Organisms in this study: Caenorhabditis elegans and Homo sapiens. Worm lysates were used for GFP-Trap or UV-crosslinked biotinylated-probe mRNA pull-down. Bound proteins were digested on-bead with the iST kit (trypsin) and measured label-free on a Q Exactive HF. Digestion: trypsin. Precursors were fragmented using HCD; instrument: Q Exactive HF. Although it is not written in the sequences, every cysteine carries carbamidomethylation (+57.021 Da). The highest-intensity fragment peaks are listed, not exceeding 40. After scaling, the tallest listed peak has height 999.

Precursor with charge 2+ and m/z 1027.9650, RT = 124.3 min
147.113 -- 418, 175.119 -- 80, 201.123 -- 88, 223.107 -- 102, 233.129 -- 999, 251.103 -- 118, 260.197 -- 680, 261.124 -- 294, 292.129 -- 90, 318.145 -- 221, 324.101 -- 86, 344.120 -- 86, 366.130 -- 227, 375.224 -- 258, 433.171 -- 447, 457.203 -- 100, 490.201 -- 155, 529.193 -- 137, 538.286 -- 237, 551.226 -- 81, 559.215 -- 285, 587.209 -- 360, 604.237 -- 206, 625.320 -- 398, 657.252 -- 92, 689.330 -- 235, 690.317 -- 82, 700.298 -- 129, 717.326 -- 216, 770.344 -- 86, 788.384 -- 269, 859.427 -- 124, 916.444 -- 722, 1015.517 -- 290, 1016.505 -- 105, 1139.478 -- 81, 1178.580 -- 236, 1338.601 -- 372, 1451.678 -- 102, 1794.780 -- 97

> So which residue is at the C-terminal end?
Lysine, symbol K.

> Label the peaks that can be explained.
147.113,y1 +K
260.197,y2 +L
375.224,y3 +D
538.286,y4 +Y
625.320,y5 +S
788.384,y6 +Y
859.427,y7 +A
916.444,y8 +G
1015.517,y9 +V
1178.580,y10 +Y
1338.601,y11 +C
1451.678,y12 +L
1794.780,y16
261.124,b2 +PY
318.145,b3 +G
433.171,b4 +D
490.201,b5 +G
604.237,b6 +N
717.326,b7 +L
1139.478,b10 +CYV
587.209,b6-NH3
700.298,b7-NH3
233.129,a2
689.330,a7
223.107,internal-YS-CO
251.103,internal-YS
292.129,internal-GAY
324.101,internal-CY
344.120,internal-GDGN
366.130,internal-SYD
529.193,internal-YSYD
551.226,internal-NLCY

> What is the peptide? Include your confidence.
#1 PYGDGNLCYVGAYSYDLK [confident, 99%]

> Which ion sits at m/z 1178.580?
The ion y10 gives the peak at m/z 1178.580; it corresponds to the last 10 residues (YVGAYSYDLK), charge 1+.

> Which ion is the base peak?
m/z: 233.129 | Ion: a2 | Description: the first 2 residues (PY), charge 1+, minus CO

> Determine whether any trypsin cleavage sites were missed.
The peptide contains none.